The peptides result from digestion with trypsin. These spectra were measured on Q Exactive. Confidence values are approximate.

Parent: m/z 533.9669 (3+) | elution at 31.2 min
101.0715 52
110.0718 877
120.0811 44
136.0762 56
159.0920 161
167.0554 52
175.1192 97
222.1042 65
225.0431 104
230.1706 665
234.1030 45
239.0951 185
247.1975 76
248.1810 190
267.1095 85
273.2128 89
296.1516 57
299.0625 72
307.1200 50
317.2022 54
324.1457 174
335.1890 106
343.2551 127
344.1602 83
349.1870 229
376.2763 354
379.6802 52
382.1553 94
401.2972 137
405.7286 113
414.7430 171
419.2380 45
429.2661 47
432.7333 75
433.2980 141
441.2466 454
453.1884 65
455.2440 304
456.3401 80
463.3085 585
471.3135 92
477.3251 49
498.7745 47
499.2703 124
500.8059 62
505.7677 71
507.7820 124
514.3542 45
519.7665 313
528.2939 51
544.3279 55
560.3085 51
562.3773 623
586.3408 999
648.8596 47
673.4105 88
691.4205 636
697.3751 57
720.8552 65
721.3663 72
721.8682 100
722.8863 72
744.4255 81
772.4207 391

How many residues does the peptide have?
9 amino acid residues.

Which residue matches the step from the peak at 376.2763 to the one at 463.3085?
Taking the difference yields 87.0322, in agreement with serine (S), residue mass 87.0320.

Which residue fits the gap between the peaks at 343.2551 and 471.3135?
Peak-to-peak difference 128.0584; matches glutamine (Q), residue mass 128.0586.

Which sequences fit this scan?
(+229.16)-LQDWHEVSK(+229.16) [99%]

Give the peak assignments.
b3	586.3408
H immonium	110.0718
cleaved tag	230.1706
y4	691.4205
y3	562.3773
y2	463.3085
b4	772.4207
y1	376.2763
b6^2	519.7665
b5^2	455.2440
int WH	324.1457
y5^2	414.7430
W immonium	159.0920
b1	343.2551
y6^2	507.7820
y6-NH3^2	499.2703
b2	471.3135
y4-H2O	673.4105
int HE	267.1095
a4	744.4255
int WHE	453.1884
int WH-CO	296.1516
Q immonium	101.0715
parent-NH3^3	528.2939
y6-H2O^2	498.7745

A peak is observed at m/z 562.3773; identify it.
The ion y3 accounts for m/z 562.3773: the last 3 residues (VSK), charge 1+.